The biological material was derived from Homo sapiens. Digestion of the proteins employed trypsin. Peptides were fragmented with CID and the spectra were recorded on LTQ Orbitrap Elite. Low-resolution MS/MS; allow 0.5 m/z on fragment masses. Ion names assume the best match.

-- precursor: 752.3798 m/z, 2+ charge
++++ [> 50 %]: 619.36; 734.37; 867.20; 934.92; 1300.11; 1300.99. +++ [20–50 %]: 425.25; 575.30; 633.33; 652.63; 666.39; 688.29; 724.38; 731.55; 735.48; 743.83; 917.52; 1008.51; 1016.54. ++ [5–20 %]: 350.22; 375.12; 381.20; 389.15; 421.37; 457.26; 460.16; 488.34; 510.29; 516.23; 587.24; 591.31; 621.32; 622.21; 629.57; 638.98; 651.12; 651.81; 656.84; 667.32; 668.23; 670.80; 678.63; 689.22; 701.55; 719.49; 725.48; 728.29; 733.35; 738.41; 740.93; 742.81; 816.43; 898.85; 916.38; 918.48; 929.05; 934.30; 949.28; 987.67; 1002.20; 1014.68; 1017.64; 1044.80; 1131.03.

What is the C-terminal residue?
It is lysine (K).

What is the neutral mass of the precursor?
Evaluating 2 × (m/z − 1.00728) gives 1502.745 Da.

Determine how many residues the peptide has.
Peptide length = 13 residues.

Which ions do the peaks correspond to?
375.12 -> b3; 389.15 -> y3; 460.16 -> y4; 488.34 -> b4; 575.30 -> y5; 587.24 -> b5; 688.29 -> y6; 689.22 -> y6 isotope; 816.43 -> y7 or b7; 917.52 -> y8; 918.48 -> y8 isotope; 1016.54 -> y9; 1017.64 -> y9 isotope

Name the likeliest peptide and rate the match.
MNEIVTQIDAQNK
Match confidence: confident

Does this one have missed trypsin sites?
Missed sites: 0.

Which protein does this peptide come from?
AP-3 complex subunit sigma-1 (AP3S1, Q92572), residues 134 to 146.

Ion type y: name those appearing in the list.
y3, y4, y5, y6, y8 and y9.